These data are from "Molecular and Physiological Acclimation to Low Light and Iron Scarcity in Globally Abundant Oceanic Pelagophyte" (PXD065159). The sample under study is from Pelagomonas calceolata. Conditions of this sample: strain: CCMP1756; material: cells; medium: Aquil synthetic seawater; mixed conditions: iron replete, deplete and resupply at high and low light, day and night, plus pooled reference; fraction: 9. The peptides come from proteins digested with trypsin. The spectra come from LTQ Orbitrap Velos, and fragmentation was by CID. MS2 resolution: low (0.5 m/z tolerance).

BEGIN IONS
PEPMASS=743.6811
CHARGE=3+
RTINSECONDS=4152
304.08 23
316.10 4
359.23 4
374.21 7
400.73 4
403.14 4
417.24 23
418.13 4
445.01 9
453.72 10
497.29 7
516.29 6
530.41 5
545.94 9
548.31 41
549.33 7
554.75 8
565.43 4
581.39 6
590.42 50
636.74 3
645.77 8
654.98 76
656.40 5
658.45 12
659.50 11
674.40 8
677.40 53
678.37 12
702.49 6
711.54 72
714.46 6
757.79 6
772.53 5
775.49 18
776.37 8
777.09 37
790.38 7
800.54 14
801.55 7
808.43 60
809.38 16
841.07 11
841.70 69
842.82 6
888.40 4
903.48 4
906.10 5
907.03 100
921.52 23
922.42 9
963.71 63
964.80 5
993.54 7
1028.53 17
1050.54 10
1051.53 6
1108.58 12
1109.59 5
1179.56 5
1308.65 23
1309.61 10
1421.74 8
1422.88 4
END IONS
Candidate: [TMT6plex]-ELGETM[Oxidation]SDAELMEMIER (very strong)
Molecular formula: C88[13C]4H154N21[15N]O35S3
Monoisotopic mass: 2228.0214 Da
Bond coverage: 12 of 16
Protein: EF-hand domain-containing protein (PCAL00307_LOCUS14961, A0A6S8W940)
Protein positions: 121-137
Fragment annotation: 907.03 [b14²⁺] | 654.98 [b10²⁺] | 711.54 [b11²⁺] | 841.70 [b13²⁺] | 963.71 [b15²⁺] | 808.43 [y6] | 677.40 [y5] | 590.42 [b9²⁺] | 548.31 [y4] | 777.09 [b12²⁺] | 417.24 [y3] | 304.08 [y2] | 921.52 [y7] | 1308.65 [b10] | 809.38 [y6 iso1] | 1108.58 [b8] | 678.37 [y5 iso1] | 658.45 [b4] | 1050.54 [y8] | 453.72 [b6²⁺] | 1309.61 [b10 iso1] | 922.42 [y7 iso1] | 545.94 [b8-H2O²⁺] | 1421.74 [b11] | 554.75 [b8²⁺] | 790.38 [y6-H2O] | 993.54 [b7] | 549.33 [y4 iso1] | 702.49 [b11-H2O²⁺] | 581.39 [b9-H2O²⁺] | 1051.53 [y8 iso1] | 1109.59 [b8 iso1] | 530.41 [y4-H2O] | 1179.56 [b9] | 359.23 [b1] | 1422.88 [b11 iso1] | 903.48 [y7-H2O] | 418.13 [y3 iso1] | 888.40 [b6-H2O]